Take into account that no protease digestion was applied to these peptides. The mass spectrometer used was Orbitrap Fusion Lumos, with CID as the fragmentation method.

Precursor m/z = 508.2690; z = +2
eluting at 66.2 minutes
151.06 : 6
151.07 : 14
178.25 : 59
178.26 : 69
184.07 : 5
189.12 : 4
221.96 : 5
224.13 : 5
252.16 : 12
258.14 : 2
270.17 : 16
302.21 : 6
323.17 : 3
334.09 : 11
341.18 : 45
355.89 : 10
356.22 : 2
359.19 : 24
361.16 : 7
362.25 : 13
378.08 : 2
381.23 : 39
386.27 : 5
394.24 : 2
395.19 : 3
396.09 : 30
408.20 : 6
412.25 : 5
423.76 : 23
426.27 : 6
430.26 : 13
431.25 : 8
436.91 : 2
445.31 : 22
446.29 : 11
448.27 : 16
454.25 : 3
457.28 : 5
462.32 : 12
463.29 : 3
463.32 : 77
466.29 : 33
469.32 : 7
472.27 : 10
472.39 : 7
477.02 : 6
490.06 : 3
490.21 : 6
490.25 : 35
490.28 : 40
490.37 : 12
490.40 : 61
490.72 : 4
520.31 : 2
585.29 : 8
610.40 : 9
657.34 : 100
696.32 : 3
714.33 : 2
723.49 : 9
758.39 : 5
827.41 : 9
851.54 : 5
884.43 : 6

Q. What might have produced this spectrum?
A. GISTPEELGL - near certain

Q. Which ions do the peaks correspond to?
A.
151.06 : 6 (?)
151.07 : 14 (?)
178.25 : 59 (?)
178.26 : 69 (?)
184.07 : 5 (?)
189.12 : 4 (y2)
221.96 : 5 (?)
224.13 : 5 (?)
252.16 : 12 (?)
258.14 : 2 (b3)
270.17 : 16 (?)
302.21 : 6 (y3)
323.17 : 3 (?)
334.09 : 11 (?)
341.18 : 45 (b4-H2O)
355.89 : 10 (?)
356.22 : 2 (?)
359.19 : 24 (b4)
361.16 : 7 (?)
362.25 : 13 (?)
378.08 : 2 (?)
381.23 : 39 (?)
386.27 : 5 (?)
394.24 : 2 (?)
395.19 : 3 (?)
396.09 : 30 (?)
408.20 : 6 (?)
412.25 : 5 (?)
423.76 : 23 (?)
426.27 : 6 (?)
430.26 : 13 (?)
431.25 : 8 (y4)
436.91 : 2 (?)
445.31 : 22 (?)
446.29 : 11 (?)
448.27 : 16 (?)
454.25 : 3 (?)
457.28 : 5 (?)
462.32 : 12 (?)
463.29 : 3 (?)
463.32 : 77 (?)
466.29 : 33 (?)
469.32 : 7 (?)
472.27 : 10 (?)
472.39 : 7 (?)
477.02 : 6 (?)
490.06 : 3 (?)
490.21 : 6 (?)
490.25 : 35 (?)
490.28 : 40 (?)
490.37 : 12 (?)
490.40 : 61 (?)
490.72 : 4 (?)
520.31 : 2 (?)
585.29 : 8 (b6)
610.40 : 9 (?)
657.34 : 100 (y6)
696.32 : 3 (b7-H2O)
714.33 : 2 (b7)
723.49 : 9 (?)
758.39 : 5 (y7)
827.41 : 9 (b8)
851.54 : 5 (?)
884.43 : 6 (b9)
Looks chimeric with: RVAAVLLQF/2 at m/z 508.82, with y4 520.31, b6 610.40, b7 723.49, b8 851.54